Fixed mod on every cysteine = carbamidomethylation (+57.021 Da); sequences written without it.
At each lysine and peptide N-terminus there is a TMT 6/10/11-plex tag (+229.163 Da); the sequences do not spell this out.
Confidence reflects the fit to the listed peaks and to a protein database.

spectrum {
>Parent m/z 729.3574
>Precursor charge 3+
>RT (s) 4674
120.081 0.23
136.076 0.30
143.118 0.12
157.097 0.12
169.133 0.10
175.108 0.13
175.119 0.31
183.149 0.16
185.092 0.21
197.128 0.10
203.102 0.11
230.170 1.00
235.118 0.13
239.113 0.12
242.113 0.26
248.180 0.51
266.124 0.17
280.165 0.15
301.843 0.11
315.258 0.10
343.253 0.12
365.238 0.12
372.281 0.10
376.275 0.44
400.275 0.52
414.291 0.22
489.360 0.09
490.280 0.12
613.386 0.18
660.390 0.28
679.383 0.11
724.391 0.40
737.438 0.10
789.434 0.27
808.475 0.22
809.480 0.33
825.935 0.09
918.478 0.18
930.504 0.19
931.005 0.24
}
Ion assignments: 136.08: imm(Y), 230.17: tag ion, 372.28: a2, 400.28: b2, 660.39: b4, 789.43: b5, 918.48: b6
Candidate: GLPYEEANCAINLMHQP (60%)
Neutral mass: 2185.050 Da

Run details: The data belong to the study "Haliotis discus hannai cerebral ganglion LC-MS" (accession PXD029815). The sample analysed here came from Haliotis discus hannai. Experimental condition: run type: fraction series; material: cerebral ganglion; time of day: 00:00 (group D) and 12:00 (group L) mixed in TMT set. Peptides were produced with trypsin as the protease. Fragmentation: HCD; instrument: LTQ FT.